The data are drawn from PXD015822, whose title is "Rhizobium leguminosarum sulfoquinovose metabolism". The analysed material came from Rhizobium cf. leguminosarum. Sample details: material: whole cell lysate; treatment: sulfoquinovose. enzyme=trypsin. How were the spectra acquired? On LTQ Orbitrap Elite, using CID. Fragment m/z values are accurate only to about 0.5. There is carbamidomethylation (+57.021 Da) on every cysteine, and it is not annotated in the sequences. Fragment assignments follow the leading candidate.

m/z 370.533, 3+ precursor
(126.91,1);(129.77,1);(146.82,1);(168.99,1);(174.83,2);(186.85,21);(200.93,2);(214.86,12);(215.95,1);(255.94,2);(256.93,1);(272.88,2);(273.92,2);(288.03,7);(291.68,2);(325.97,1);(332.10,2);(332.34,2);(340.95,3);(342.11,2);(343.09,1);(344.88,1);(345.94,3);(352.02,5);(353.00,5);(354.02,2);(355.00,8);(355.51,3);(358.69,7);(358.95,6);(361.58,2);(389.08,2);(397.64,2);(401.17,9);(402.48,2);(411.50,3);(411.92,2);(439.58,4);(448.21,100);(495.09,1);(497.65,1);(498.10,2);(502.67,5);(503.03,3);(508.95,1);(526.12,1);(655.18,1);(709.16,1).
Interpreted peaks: 288.03 (y2) | 401.17 (y3) | 448.21 (y7^2) | 214.86 (b2) | 355.00 (b6^2) | 411.50 (b7^2) | 345.94 (b6-H2O^2) | 186.85 (a2)
Candidates, best first: {"DVNHGWLLR": "probable, 95%"}
Modified residues: none; Molecular formula: C50H76N16O13; Calculated monoisotopic mass: 1108.5778 Da; Intensity explained: 65%; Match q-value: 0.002; Residues the ladder does not order: D1-V2, N3-W6, L8-R9